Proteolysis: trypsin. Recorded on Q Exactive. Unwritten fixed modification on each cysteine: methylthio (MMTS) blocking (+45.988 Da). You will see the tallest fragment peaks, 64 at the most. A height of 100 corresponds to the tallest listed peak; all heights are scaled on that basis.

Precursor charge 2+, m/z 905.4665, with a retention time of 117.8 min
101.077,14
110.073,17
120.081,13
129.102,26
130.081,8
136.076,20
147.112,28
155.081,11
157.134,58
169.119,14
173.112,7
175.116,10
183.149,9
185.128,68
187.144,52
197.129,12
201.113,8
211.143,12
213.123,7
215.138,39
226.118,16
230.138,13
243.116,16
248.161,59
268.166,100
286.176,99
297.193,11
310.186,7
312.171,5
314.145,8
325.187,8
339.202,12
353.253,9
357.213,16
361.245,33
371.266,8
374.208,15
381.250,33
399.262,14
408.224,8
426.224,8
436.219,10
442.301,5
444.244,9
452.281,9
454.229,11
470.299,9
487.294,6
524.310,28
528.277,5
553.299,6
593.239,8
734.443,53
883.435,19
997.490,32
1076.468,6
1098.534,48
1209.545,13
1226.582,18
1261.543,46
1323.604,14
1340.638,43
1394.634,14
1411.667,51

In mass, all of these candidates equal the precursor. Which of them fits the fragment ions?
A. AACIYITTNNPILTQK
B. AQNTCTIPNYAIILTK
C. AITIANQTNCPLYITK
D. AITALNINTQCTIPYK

Which one? C, AITIANQTNCPLYITK. The b and y ion matches total 1 for A, 4 for B, 16 for C and 7 for D.

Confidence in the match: 0.99
Peak labels:
129.102: y1-H2O
136.076: immonium Y
147.112: y1
157.134: a2
183.149: PL-CO internal
185.128: b2
187.144: IT-CO internal
197.129: IT-H2O internal
211.143: PL internal
215.138: IT internal
248.161: y2
268.166: b3-H2O
286.176: b3
314.145: ANQ internal
361.245: y3
371.266: a4
374.208: PLY internal
381.250: b4-H2O
399.262: b4
442.301: a5
452.281: b5-H2O
470.299: b5
487.294: PLYI internal
524.310: y4
734.443: y6
883.435: y7
997.490: y8
1076.468: b10
1098.534: y9
1209.545: y10-NH3
1226.582: y10
1323.604: y11-NH3
1340.638: y11
1394.634: y12-NH3
1411.667: y12